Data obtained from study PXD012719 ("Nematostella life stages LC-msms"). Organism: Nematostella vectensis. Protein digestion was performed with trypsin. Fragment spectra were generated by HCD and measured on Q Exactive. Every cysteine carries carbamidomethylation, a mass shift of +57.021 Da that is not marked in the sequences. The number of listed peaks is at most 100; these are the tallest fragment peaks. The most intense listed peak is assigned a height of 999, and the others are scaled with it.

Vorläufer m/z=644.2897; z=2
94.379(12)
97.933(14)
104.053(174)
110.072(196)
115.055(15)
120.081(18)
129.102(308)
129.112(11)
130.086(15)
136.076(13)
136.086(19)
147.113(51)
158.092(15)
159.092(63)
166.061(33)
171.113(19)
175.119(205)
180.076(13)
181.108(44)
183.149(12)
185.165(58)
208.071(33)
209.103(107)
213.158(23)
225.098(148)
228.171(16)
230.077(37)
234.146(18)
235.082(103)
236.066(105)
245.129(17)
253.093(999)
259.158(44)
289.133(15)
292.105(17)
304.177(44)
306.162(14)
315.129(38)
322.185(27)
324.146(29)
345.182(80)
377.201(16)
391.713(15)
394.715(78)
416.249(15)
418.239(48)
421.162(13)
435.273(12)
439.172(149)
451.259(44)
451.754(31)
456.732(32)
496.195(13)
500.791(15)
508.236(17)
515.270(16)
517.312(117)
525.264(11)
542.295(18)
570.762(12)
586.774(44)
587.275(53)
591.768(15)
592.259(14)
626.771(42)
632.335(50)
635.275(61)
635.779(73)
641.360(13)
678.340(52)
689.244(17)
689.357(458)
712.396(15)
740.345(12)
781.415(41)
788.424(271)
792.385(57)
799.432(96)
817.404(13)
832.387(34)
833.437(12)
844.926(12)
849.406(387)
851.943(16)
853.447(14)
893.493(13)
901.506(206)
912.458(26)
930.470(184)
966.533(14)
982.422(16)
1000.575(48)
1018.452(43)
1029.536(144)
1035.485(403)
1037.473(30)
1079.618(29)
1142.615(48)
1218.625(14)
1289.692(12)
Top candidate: DHWGNGLMAMR - 0.99
Precursor error: +0.0 ppm
Intensity explained: 48%
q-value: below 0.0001
Source protein: Ferritin (NEMVEDRAFT_v1g208427, A7S8I5)
Protein's organism: Nematostella vectensis
Measured neutral mass: 1286.565 Da
Order not shown by the fragments: G6-L7
Ions assigned:
b2 253.093
y9 1035.485
y8 849.406
y1 175.119
H immonium 110.072
M immonium 104.053
b3 439.172
a2 225.098
b2-H2O 235.082
precursor-NH3^2 635.779
W immonium 159.092
y7 792.385
y10^2 13C 587.275
y6 678.340
y10^2 586.774
y9-NH3 1018.452
y8-NH3 832.387
internal HW 324.146
internal GL 171.113
y4 508.236
y3 377.201
b9 982.422
y2-NH3 289.133
y1-NH3 158.092
y2 306.162
b4 496.195
b3-H2O 421.162
R immonium 129.112